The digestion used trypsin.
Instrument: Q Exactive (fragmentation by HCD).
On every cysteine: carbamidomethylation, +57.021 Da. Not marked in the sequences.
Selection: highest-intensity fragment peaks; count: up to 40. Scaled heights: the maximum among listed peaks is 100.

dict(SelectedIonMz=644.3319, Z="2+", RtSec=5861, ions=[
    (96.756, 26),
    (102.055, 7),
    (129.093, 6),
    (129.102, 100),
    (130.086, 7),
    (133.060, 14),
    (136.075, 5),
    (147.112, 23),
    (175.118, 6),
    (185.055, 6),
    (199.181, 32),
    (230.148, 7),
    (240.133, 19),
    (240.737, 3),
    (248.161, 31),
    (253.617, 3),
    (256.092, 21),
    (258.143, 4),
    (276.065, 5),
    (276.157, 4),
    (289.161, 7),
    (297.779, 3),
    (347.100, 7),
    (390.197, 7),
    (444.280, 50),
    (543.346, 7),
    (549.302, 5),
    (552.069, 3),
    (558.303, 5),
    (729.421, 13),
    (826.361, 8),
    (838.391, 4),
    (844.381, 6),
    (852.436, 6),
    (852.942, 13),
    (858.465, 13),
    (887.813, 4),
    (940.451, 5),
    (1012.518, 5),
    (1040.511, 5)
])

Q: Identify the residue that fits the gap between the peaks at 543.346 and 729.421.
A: Here the gap is 186.075, a match for tryptophan (W) with its residue mass of 186.079.

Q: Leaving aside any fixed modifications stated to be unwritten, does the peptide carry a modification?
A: No modifications to list.

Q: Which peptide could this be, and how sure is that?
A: GDEKEWVPVTK
Estimated probability: 0.99
Other candidates: none in contention

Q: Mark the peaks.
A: y1-18 (129.102) | y4 (444.280) | y2 (248.161) | y1 (147.112) | y7 (858.465) | y6 (729.421) | b7-18 (826.361) | y1-17 (130.086) | imm. E (102.055) | y2-18 (230.148) | y5 (543.346) | b7 (844.381) | y9(2+) (558.303) | y9-18(2+) (549.302) | b9 (1040.511)

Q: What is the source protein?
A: Small ribosomal subunit protein uS5 (TRIADDRAFT_37229, B3RPU7, Trichoplax adhaerens), residues 44 to 54.